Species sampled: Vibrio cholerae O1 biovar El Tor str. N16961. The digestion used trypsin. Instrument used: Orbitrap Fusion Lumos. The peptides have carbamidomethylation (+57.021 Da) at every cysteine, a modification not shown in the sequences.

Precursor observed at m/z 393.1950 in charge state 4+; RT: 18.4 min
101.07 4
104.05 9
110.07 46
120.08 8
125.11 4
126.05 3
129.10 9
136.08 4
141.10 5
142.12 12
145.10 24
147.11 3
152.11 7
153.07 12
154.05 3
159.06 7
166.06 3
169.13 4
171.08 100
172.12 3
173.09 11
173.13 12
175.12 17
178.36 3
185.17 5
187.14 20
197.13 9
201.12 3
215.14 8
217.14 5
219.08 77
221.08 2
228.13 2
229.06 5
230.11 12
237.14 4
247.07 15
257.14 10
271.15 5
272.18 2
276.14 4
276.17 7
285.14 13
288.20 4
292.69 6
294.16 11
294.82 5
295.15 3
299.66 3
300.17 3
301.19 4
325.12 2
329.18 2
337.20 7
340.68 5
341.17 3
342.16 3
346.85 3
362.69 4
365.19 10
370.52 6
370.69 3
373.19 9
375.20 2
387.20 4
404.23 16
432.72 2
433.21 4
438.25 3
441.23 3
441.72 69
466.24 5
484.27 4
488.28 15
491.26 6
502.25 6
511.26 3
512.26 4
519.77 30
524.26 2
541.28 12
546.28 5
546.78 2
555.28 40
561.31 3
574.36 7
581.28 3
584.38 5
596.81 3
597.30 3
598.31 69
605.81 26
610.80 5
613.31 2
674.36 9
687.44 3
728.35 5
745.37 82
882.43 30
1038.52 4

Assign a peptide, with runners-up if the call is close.
1) DMLTAGVHFGHQTR | 99%

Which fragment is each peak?
101.07 -> Q immonium | 104.05 -> M immonium | 110.07 -> H immonium | 120.08 -> F immonium | 145.10 -> int. TA-CO | 173.09 -> int. TA | 175.12 -> y1 | 187.14 -> int. LT-CO | 197.13 -> int. LT-H2O | 215.14 -> int. LT | 219.08 -> a2 | 228.13 -> int. AGV | 229.06 -> b2-H2O | 230.11 -> int. QT | 237.14 -> int. VH | 247.07 -> b2 | 257.14 -> int. HF-CO | 271.15 -> y4++ | 276.17 -> y2 | 285.14 -> int. HF | 294.16 -> int. GVH | 294.82 -> y7+++ | 299.66 -> y5++ | 329.18 -> int. TAGV | 342.16 -> int. HFG | 346.85 -> y9+++ | 365.19 -> int. AGVH | 370.52 -> y10+++ | 373.19 -> y6++ | 387.20 -> y3-NH3 | 404.23 -> y3 | 432.72 -> y7-H2O++ | 433.21 -> y7-NH3++ | 441.23 -> int. GVHF | 441.72 -> y7++ | 491.26 -> y8++ | 511.26 -> y9-NH3++ | 519.77 -> y9++ | 524.26 -> y4-NH3 | 541.28 -> y4 | 546.28 -> y10-H2O++ | 546.78 -> y10-NH3++ | 555.28 -> y10++ | 581.28 -> y5-NH3 | 596.81 -> y11-H2O++ | 597.30 -> y11-H2O++ 13C | 598.31 -> y5 | 605.81 -> y11++ | 728.35 -> y6-NH3 | 745.37 -> y6 | 882.43 -> y7 | 1038.52 -> y9

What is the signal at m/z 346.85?
m/z 346.85: y9+++, the last 9 residues (GVHFGHQTR), charge 3+.

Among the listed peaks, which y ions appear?
y1, y2, y3, y4, y5, y6, y7, y8, y9, y10 and y11.

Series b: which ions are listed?
b2.

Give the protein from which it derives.
Small ribosomal subunit protein uS2 (rpsB, Q9KPV2), residues 8 to 21.